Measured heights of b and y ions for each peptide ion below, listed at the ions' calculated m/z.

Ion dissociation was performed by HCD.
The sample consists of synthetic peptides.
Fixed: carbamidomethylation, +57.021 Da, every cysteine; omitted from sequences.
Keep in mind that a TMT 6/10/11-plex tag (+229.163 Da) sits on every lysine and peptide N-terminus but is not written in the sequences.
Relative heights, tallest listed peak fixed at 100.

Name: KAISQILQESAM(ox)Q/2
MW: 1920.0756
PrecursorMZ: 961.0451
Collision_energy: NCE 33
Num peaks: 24
147.076 10 y(1)
294.112 27 y(2)
365.149 6 y(3)
452.181 5 y(4)
550.366 59 b(6) 2+
581.224 3 y(5)
587.428 19 b(1)
606.908 62 b(7) 2+
658.465 14 b(2)
670.937 72 b(8) 2+
709.282 3 y(6)
735.458 100 b(9) 2+
771.549 19 b(3)
778.974 70 b(10) 2+
814.493 46 b(11) 2+
858.581 9 b(4)
888.010 32 b(12) 2+
986.640 31 b(5)
1099.724 36 b(6)
1212.808 32 b(7)
1340.867 19 b(8)
1469.909 11 b(9)
1556.941 5 b(10)
1627.978 3 b(11)

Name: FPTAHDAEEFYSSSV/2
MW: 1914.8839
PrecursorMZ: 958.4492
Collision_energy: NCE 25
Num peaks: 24
205.118 4 y(2)
292.150 3 y(3)
377.239 10 b(1)
379.182 3 y(4)
485.253 5 b(7) 2+
542.246 10 y(5)
549.775 14 b(8) 2+
575.339 3 b(3)
614.296 61 b(9) 2+
646.376 5 b(4)
687.830 100 b(10) 2+
689.314 4 y(6)
769.362 73 b(11) 2+
783.435 7 b(5)
812.878 51 b(12) 2+
856.394 12 b(13) 2+
898.462 8 b(6)
899.910 10 b(14) 2+
969.499 7 b(7)
1098.542 6 b(8)
1227.584 11 b(9)
1374.653 11 b(10)
1537.716 4 b(11)
1539.660 2 y(14)

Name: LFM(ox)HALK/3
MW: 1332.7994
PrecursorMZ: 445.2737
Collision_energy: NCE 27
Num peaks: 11
343.254 3 b(1)
349.232 15 y(4) 2+
376.276 41 y(1)
387.712 100 b(4) 2+
423.231 68 b(5) 2+
479.773 6 b(6) 2+
489.360 100 y(2)
560.397 45 y(3)
637.358 20 b(3)
697.456 3 y(4)
774.417 2 b(4)

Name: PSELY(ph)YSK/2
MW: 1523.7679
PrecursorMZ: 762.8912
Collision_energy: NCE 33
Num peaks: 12
376.276 64 y(1)
414.255 53 b(2)
463.308 53 y(2)
543.298 100 b(3)
626.371 57 y(3)
656.382 44 b(4)
869.401 31 y(4)
899.411 31 b(5)
982.485 48 y(5)
1062.475 18 b(6)
1149.507 13 b(7)
1198.559 13 y(7)

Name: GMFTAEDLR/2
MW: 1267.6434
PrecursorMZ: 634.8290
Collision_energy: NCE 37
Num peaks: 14
175.119 41 y(1)
287.192 7 b(1)
288.203 100 y(2)
403.230 3 y(3)
418.232 9 b(2)
565.301 9 b(3)
666.348 10 b(4)
704.357 2 y(6)
737.385 9 b(5)
851.426 2 y(7)
866.428 7 b(6)
981.455 38 b(7)
982.466 12 y(8)
1094.539 3 b(8)

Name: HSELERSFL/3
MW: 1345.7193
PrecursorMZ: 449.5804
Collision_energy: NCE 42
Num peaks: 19
132.102 19 y(1)
184.118 57 b(1) 2+
227.634 18 b(2) 2+
279.170 4 y(2)
292.156 9 b(3) 2+
348.698 4 b(4) 2+
367.229 100 b(1)
413.219 2 b(5) 2+
454.261 29 b(2)
491.269 15 b(6) 2+
522.303 14 y(4)
534.785 2 b(7) 2+
583.304 27 b(3)
651.346 39 y(5)
696.388 5 b(4)
764.430 20 y(6)
825.430 4 b(5)
893.473 4 y(7)
980.505 2 y(8)

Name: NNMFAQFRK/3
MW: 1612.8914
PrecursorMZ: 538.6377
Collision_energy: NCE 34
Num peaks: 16
266.692 4 y(2) 2+
340.226 13 y(3) 2+
344.213 22 b(1)
376.276 79 y(1)
439.774 14 y(5) 2+
458.256 77 b(2)
513.308 15 y(6) 2+
578.829 26 y(7) 2+
589.297 100 b(3)
619.819 21 b(8) 2+
635.850 36 y(8) 2+
736.365 52 b(4)
807.402 33 b(5)
878.541 6 y(5)
935.461 16 b(6)
1025.609 5 y(6)